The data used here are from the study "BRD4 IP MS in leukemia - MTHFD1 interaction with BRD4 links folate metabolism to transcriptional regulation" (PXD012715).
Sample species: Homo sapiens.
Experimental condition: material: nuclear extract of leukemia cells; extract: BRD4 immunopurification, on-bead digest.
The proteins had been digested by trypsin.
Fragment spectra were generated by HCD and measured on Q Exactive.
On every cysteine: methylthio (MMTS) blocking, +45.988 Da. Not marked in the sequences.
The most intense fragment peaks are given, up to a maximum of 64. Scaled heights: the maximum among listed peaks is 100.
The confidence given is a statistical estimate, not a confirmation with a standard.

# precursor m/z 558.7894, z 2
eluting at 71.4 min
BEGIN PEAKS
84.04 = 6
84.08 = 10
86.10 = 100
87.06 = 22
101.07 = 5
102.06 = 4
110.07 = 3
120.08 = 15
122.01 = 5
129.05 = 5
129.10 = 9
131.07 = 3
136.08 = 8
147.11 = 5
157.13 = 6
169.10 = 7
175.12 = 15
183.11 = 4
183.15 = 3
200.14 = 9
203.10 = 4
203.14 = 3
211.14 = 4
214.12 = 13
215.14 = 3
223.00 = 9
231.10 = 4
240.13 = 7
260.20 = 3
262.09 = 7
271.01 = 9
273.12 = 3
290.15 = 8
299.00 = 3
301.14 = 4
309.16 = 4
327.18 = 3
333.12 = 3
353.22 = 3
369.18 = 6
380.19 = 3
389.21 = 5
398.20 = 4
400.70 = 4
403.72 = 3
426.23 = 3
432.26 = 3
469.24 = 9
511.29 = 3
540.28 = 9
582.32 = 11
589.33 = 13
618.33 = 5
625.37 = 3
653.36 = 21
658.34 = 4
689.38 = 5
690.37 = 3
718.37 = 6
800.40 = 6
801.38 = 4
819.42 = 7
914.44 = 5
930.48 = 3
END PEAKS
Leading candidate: IPAASAAAM(ox)NLA, 0.85 / another sequence or form, 0.15
PTMs: oxidation on M9
Chemical formula: C47H81N13O16S
Monoisotopic mass: 1115.5645 Da
Mass error: -0.2 ppm
Share of listed intensity explained: 45%
Protein's organism: Homo sapiens
Measured neutral mass: 1115.564 Da
Specificity: one end was not made by the enzyme
Residues the ladder does not order: I1-P2, S5-A6, L11-A12
Marked peaks:
* 86.10 = imm. L/I
* 87.06 = imm. N
* 183.15 = a2
* 203.14 = y2
* 211.14 = b2
* 214.12 = internal-AAA
* 240.13 = internal-PAA
* 333.12 = internal-AM(ox)N
* 353.22 = b4
* 398.20 = internal-PAASA
* 469.24 = internal-PAASAA
* 511.29 = b6
* 582.32 = b7
* 625.37 = a8
* 653.36 = b8
* 800.40 = b9
* 914.44 = b10